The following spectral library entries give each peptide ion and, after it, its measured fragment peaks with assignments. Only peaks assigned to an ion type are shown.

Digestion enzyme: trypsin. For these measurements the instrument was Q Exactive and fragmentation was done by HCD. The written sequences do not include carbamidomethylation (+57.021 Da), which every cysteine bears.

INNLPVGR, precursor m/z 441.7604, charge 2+
* [70.0657,1014] [immonium P]
* [72.0813,5312] [immonium V]
* [86.0967,10000] [immonium L/I]
* [87.0556,640] [immonium N]
* [112.0867,159] [immonium R-NH3]
* [169.1329,148] [internal-PV-CO]
* [175.1183,1104] [y1]
* [197.1277,166] [internal-PV]
* [200.1383,946] [a2]
* [211.1067,838] [b2-NH3]
* [228.1330,2766] [b2]
* [229.0925,763] [internal-NN]
* [232.1388,511] [y2]
* [314.1818,155] [a3]
* [325.1510,516] [b3-NH3]
* [331.2068,390] [y3]
* [342.1759,2274] [b3]
* [411.2331,457] [y4-NH3]
* [427.2625,160] [a4]
* [428.2595,7178] [y4]
* [455.2567,171] [b4]
* [541.3453,1008] [y5]
* [638.3543,352] [y6-NH3]
* [655.3860,2742] [y6]
* [752.3942,448] [y7-NH3]
* [769.4270,1504] [y7]
ID confidence: 0.99

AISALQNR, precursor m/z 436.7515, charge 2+
* [84.0446,797] [immonium Q-NH3]
* [86.0967,10000] [immonium L/I]
* [101.0712,464] [immonium Q]
* [131.0811,342] [internal-SA-CO]
* [157.1329,5996] [a2]
* [158.0918,428] [y1-NH3]
* [159.0757,314] [internal-SA]
* [173.1281,316] [internal-IS-CO]
* [175.1183,1873] [y1]
* [185.1278,2057] [b2]
* [201.1236,427] [internal-IS]
* [254.1482,320] [b3-H2O]
* [289.1590,276] [y2]
* [417.2180,648] [y3]
* [530.3023,995] [y4]
* [601.3395,859] [y5]
* [688.3702,4355] [y6]
ID confidence: 0.99

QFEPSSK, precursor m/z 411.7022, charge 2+
* [60.0451,508] [immonium S]
* [70.0657,1932] [immonium P]
* [84.0446,3103] [immonium E-H2O]
* [84.0811,3647] [immonium K-NH3]
* [101.0709,867] [a1]
* [101.1076,301] [immonium K]
* [102.0550,5703] [immonium E]
* [120.0805,5176] [immonium F]
* [129.1017,4856] [y1-H2O]
* [130.0860,1785] [y1-NH3]
* [147.1119,2668] [y1]
* [209.6184,329] [y4^2+]
* [216.1326,939] [y2-H2O]
* [234.1443,2384] [y2]
* [248.1371,938] [a2]
* [258.1223,981] [b2-H2O]
* [259.1056,1552] [b2-NH3]
* [272.1238,324] [internal-PSS]
* [321.1748,1366] [y3]
* [387.1647,1678] [b3-H2O]
* [400.2164,453] [y4-H2O]
* [402.6962,10000] [parent-H2O^2+]
* [418.2278,7607] [y4]
* [529.2584,2032] [y5-H2O]
* [547.2663,991] [y5]
* [694.3372,306] [y6]
ID confidence: 0.99